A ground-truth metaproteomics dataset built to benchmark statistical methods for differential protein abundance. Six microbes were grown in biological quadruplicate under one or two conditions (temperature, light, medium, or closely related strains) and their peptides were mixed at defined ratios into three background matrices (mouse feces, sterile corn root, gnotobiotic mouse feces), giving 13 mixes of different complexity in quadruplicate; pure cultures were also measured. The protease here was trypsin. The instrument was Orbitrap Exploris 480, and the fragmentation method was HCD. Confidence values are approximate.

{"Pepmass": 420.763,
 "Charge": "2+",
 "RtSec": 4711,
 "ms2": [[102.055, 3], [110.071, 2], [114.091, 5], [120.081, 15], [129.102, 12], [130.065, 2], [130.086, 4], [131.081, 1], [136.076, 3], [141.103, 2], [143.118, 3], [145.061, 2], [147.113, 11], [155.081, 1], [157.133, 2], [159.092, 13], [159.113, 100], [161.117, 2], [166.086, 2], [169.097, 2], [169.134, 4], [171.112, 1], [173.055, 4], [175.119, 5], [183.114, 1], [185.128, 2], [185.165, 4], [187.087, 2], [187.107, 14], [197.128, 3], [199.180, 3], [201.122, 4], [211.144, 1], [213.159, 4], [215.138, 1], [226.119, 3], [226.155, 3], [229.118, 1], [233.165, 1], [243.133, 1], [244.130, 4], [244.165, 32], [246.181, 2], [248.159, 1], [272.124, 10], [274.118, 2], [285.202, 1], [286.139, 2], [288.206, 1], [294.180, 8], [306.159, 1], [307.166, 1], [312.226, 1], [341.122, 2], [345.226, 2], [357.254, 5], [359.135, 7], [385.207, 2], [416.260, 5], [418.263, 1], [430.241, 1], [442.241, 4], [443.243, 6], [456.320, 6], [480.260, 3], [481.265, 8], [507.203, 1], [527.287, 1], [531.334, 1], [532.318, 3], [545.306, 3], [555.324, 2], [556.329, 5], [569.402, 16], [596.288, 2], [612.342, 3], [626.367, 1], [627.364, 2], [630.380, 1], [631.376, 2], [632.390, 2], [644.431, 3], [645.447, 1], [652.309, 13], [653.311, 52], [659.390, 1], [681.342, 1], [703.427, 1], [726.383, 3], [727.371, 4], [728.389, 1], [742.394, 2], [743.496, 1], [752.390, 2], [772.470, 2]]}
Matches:
* DGVIVIPK (0.99)
Modifications: none; Chemical formula: C39H69N9O11; Share of listed intensity explained: 22%; Bonds covered: 6 of 7; Observed mass: 839.511 Da
Explained peaks: {"y1-H2O": 129.10, "y1-NH3": 130.09, "a2": 145.06, "y1": 147.11, "b2": 173.06, "y2-H2O": 226.16, "a3": 244.13, "y2": 244.17, "b3": 272.12, "y5++": 285.20, "y3": 357.25, "b4": 385.21, "y4": 456.32, "y5": 569.40}